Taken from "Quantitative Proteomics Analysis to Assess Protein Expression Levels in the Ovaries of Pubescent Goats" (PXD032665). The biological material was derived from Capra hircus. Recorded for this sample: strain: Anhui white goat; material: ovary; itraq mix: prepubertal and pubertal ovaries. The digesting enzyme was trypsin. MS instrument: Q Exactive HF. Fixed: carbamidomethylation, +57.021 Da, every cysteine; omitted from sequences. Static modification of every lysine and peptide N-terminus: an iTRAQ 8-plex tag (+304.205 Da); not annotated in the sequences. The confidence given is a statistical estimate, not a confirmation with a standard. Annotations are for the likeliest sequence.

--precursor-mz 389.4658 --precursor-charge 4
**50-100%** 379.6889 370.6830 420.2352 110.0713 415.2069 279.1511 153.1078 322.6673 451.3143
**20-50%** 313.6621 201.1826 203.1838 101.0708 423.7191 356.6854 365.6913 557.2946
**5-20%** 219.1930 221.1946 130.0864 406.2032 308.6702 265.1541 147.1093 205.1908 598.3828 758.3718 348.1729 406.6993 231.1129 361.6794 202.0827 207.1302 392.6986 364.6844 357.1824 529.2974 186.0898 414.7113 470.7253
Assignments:
451.3143  y1
598.3828  y2
420.2352  b1
557.2946  b2
279.1511  b2(2+)
322.6673  b3(2+)
758.3718  b4
379.6889  b4(2+)
415.2069  b5(2+)
313.6621  b3-H2O(2+)
370.6830  b4-H2O(2+)
406.2032  b5-H2O(2+)
470.7253  b6-NH3(2+)
529.2974  a2
202.0827  internal SN
101.0708  Imm-Q
110.0713  Imm-H
Peptide: DHSNAQFK
Est. probability: 99%
Formula: C54[13C]14H107N19[15N]2O20
Error: -4.5 ppm
Bond coverage: 7 of 7
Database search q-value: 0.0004
Precursor neutral mass: 1553.834 Da